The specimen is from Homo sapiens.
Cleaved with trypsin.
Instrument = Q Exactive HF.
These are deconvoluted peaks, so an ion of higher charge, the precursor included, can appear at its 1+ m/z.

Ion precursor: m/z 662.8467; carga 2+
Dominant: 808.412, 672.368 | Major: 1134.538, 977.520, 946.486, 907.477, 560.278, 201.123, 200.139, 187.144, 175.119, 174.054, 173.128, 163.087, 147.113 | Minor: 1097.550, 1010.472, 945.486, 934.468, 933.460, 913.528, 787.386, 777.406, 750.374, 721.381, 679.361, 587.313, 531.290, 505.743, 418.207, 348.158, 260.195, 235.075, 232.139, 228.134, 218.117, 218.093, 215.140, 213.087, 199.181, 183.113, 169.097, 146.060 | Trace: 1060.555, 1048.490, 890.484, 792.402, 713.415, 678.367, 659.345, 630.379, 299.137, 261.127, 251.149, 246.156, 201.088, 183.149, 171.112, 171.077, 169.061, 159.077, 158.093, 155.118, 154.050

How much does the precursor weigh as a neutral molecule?
The expression (m/z − 1.00728) × 2 evaluates to 1323.679 Da.

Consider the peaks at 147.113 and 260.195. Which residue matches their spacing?
The match is leucine or isoleucine (L/I): gap 113.082, residue mass 113.084.

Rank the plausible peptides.
LSM(+15.99)SLM(+15.99)EQLLK [0.99]

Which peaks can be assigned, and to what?
* 147.113 = y1
* 173.128 = a2
* 183.113 = b2-H2O
* 201.123 = b2
* 260.195 = y2
* 348.158 = b3
* 630.379 = y5
* 713.415 = y6-CH4SO
* 777.406 = y6
* 913.528 = y8-CH4SO
* 977.520 = y8

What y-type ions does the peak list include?
y1, y2, y5, y6 and y8.